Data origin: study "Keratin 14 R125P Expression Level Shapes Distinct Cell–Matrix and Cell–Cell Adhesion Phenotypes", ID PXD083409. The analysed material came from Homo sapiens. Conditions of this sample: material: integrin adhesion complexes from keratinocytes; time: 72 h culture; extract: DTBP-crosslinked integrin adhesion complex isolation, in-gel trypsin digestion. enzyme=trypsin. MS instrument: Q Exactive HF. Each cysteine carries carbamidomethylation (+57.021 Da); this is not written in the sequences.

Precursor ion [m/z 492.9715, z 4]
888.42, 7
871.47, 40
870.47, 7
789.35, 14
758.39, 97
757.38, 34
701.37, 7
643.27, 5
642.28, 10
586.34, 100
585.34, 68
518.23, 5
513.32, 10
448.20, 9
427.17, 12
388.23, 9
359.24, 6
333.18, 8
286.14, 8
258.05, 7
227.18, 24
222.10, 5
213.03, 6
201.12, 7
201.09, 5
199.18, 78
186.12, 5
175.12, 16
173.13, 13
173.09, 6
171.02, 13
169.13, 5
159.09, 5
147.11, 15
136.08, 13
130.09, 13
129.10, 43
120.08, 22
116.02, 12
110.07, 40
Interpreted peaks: 147.11 y1 +K, 333.18 y3 +GE, 448.20 y4 +D, 642.28 y6 +GH, 789.35 y7 +F, 888.42 y8 +V, 258.05 b2 +CN[Ammonia-loss], 129.10 y1-H2O, 130.09 y1-NH3, 110.07 imm(H), 120.08 imm(F), 159.09 imm(W)
Likeliest peptide: CN[Ammonia-loss]DGKWHTVVFGHDGEK (outside chance)